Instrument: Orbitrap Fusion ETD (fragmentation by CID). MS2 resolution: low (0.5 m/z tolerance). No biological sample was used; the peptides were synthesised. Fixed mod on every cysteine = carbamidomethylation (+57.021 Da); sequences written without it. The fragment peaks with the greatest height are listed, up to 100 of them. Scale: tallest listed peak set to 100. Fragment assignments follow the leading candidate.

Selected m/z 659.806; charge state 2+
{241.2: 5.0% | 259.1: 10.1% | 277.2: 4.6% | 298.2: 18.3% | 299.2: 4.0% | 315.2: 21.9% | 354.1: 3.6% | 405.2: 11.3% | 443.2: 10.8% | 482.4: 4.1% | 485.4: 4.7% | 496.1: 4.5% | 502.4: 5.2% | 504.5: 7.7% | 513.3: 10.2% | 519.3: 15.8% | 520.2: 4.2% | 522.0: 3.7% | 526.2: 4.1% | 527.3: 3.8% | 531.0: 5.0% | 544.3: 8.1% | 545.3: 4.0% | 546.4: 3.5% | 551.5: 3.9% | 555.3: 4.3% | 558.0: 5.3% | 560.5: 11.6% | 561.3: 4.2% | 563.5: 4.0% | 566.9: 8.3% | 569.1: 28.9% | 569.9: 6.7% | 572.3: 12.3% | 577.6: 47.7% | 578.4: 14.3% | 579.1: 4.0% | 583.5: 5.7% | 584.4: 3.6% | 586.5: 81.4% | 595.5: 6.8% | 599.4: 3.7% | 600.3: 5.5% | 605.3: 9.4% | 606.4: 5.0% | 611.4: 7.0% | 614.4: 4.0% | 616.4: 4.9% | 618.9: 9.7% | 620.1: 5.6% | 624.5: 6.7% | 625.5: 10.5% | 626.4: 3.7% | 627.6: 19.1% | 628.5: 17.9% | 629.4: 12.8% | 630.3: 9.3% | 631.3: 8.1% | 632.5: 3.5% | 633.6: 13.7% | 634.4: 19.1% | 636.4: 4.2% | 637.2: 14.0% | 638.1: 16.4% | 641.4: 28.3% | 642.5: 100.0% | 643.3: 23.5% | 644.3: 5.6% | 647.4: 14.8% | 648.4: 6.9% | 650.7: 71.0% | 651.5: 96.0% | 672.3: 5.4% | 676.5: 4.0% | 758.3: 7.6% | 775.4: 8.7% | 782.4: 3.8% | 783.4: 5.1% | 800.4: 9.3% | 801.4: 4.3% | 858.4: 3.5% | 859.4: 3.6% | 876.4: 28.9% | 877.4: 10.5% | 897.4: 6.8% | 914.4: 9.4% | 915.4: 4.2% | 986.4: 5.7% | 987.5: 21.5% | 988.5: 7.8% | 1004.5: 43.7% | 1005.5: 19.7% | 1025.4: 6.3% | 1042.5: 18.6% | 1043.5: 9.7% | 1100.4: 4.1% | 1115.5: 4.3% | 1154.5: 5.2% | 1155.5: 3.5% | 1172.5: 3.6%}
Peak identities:
m/z 259.1: y2-H2O
m/z 277.2: y2
m/z 298.2: b2-NH3
m/z 315.2: b2
m/z 405.2: y3
m/z 443.2: b3
m/z 519.3: y4
m/z 520.2: y4 iso1
m/z 526.2: b4-H2O
m/z 544.3: b4
m/z 566.9: y9²⁺
m/z 586.5: b9²⁺
m/z 647.4: y5
m/z 648.4: y5 iso1
m/z 650.7: precursor-H2O²⁺
m/z 672.3: b5
m/z 775.4: y6
m/z 782.4: b6-H2O
m/z 783.4: b6-NH3
m/z 800.4: b6
m/z 801.4: b6 iso1
m/z 858.4: y7-H2O
m/z 859.4: y7-NH3
m/z 876.4: y7
m/z 877.4: y7 iso1
m/z 897.4: b7-NH3
m/z 914.4: b7
m/z 915.4: b7 iso1
m/z 986.4: y8-H2O
m/z 987.5: y8-NH3
m/z 988.5: y8-NH3 iso1
m/z 1004.5: y8
m/z 1005.5: y8 iso1
m/z 1025.4: b8-NH3
m/z 1042.5: b8
m/z 1043.5: b8 iso1
m/z 1154.5: b9-NH3
m/z 1155.5: b9-NH3 iso1
Suggested sequence: WQQTQQNKEE
Confidence in the match: secure, 99%
Not ruled out: none in contention
Formula: C55H83N17O21; Monoisotopic mass: 1317.5949 Da; Cleavages seen: 9 of 9; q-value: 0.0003; Neutral mass: 1317.597 Da; Stretches of unproven order: none